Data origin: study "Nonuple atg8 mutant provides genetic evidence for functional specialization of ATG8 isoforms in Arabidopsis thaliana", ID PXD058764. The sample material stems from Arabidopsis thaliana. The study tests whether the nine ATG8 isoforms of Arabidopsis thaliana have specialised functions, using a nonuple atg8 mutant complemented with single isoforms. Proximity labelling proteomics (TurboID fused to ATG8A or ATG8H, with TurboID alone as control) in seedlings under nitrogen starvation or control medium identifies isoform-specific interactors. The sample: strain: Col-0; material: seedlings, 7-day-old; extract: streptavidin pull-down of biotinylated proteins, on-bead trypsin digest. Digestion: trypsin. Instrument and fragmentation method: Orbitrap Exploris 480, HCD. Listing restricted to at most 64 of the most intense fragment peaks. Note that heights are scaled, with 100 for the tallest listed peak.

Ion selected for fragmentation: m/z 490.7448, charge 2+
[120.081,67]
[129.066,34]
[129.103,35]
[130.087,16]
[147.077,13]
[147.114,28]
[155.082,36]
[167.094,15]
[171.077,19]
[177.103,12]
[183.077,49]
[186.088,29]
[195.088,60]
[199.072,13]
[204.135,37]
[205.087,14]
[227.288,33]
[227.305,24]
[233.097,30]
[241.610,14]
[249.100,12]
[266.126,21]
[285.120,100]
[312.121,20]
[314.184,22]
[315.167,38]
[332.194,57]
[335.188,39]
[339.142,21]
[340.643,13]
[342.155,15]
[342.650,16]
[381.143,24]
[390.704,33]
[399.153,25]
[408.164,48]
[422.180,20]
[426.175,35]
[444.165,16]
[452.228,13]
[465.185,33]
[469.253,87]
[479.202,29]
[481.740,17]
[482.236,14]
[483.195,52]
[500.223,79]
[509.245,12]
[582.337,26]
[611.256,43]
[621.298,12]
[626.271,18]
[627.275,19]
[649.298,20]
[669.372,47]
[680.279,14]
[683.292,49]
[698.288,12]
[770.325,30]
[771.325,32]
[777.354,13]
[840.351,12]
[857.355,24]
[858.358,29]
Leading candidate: [Glu->pyro-Glu]-EAESLHQGK
Conf.: likely
Other possibilities: none
Matched peaks: y4 at 469.253, y3 at 332.194, b2 at 183.077, y6 at 669.372, y6++ at 335.188, y3-NH3 at 315.167, y2 at 204.135, a2 at 155.082, y1-H2O at 129.103, y7-H2O++ at 390.704, y1 at 147.114, y5 at 582.337, b4 at 399.153, b4-H2O at 381.143, y3-H2O at 314.184, b3 at 312.121, b6 at 649.298, precursor-H2O++ at 481.740, y1-NH3 at 130.087, precursor-NH3++ at 482.236, y4-NH3 at 452.228, b7 at 777.354, a6 at 621.298